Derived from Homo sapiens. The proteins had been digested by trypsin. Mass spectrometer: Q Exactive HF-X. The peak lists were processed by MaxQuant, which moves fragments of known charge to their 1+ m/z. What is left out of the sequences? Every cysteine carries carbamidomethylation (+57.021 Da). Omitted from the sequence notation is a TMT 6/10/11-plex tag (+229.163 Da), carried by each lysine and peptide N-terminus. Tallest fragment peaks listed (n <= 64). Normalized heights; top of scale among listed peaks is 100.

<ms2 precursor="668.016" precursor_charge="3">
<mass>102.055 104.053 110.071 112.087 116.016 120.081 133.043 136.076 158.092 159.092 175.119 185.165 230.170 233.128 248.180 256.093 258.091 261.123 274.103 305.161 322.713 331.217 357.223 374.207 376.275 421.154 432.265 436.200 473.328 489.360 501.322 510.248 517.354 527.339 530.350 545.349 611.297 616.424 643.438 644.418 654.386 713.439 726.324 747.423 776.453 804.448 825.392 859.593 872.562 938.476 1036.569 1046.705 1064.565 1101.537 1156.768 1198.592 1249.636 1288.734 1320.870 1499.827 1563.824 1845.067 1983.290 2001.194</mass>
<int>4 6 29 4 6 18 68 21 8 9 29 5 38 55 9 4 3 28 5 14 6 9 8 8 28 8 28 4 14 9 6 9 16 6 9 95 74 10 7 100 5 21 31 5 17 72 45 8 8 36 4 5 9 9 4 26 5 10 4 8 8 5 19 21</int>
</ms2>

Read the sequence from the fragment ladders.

With m/z 668.016 and charge 3+, the precursor has a neutral mass of 2001.026 Da.

y ladder (C-terminus first), start = water + proton (19.018):
y1 175.119: +156.101 = R
y 510.248: +335.129 = an unread stretch
y 611.297: +101.049 = T
y 726.324: +115.027 = D
y 825.392: +99.068 = V
y 938.476: +113.084 = L/I
y 1101.537: +163.061 = Y
y 1198.592: +97.055 = P
The last y ion falls 803.44 short of MH+, which corresponds to an unread stretch

b ladder (N-terminus first), start = proton (1.007):
b1 331.217: +330.210 = T with the terminal +229.16
b2 432.265: +101.048 = T
b3 545.349: +113.084 = L/I
b4 644.418: +99.069 = V
b5 804.448: +160.030 = C(+57.02)
b7 1064.565: +260.117 = maybe L/I + M(+15.99), or P + Y; order not shown

Reading, N- to C-terminus: TTLVCPYLVDT<335.129>R (unresolved stretches are given as masses). L = Leu or Ile.

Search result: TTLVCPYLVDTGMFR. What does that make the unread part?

335.129 Da is GMF, whose residues add up to 335.130.
Total: 2001.027 Da calculated, 2001.026 Da from the precursor.

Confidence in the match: 99%
Fragment matches:
ion	m/z
b4	644.418
b3	545.349
y5	611.297
b5	804.448
C(cam) immonium	133.043
PY-CO internal	233.128
y7	825.392
cleaved tag	230.170
y8	938.476
y6	726.324
y1	175.119
PY internal	261.123
b2	432.265
y10	1198.592
Y immonium	136.076
F immonium	120.081
a5	776.453
a3	517.354
y2-NH3	305.161
a4	616.424
y4	510.248
b7	1064.565
b1	331.217
y9	1101.537
CPY internal	421.154
y1-NH3	158.092
PYL internal	374.207
b3-H2O	527.339
M immonium	104.053
DTG internal	274.103
DTG-H2O internal	256.093
y3-NH3	436.200
a7	1036.569
R-NH3 immonium	112.087
CP internal	258.091